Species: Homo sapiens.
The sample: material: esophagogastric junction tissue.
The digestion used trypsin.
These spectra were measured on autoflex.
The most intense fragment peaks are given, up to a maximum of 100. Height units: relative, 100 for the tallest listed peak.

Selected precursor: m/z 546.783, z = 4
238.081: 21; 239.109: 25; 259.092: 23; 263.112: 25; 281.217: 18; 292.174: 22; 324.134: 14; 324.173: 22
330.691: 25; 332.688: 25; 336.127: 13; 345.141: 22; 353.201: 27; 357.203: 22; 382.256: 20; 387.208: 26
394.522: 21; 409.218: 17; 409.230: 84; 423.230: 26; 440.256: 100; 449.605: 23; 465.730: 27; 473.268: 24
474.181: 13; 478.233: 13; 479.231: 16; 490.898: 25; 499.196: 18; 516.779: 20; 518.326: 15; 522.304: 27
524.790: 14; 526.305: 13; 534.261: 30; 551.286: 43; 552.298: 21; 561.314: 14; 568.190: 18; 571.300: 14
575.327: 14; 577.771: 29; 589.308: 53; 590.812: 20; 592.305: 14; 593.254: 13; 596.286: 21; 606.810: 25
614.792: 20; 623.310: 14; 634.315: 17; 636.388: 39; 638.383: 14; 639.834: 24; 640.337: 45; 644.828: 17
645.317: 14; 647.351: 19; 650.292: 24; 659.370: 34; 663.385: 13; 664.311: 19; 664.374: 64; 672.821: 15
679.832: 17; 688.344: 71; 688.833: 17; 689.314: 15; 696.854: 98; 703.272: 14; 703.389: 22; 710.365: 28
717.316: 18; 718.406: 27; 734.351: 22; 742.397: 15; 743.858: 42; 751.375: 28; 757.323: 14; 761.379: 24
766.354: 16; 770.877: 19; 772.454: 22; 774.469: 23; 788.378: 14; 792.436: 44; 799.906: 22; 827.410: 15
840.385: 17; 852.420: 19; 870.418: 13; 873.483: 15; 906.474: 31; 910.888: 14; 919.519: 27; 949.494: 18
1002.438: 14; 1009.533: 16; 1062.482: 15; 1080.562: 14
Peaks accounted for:
409.230 → y3 +PHR
522.304 → y4 +L
659.370 → y5 +H
772.454 → y6 +L
919.519 → y7 +F
524.790 → y8++ +E
589.308 → y9++ +E
639.834 → y10++ +T
696.854 → y11++ +N
239.109 → b2 +TH
423.230 → b4 +LA
551.286 → b5 +Q
664.374 → b6 +L
332.688 → b6++
792.436 → b7 +Q
906.474 → b8 +N
688.344 → y11-NH3++
534.261 → b5-NH3
647.351 → b6-NH3
324.173 → b6-NH3++
345.141 → internal-NTE
474.181 → internal-NTEE
Proposed peptides:
  THLAQLQNTEEFLHLPHR (99%)
Modified residues: none
Elemental formula: C97H150N30O28
Calculated monoisotopic mass: 2183.1236 Da
Cleavages seen: 13 of 17
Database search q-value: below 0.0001
From protein: Kelch repeat and BTB domain-containing protein 4 (KBTBD4, Q9NVX7)
Position in protein: 188-205
Organism: Homo sapiens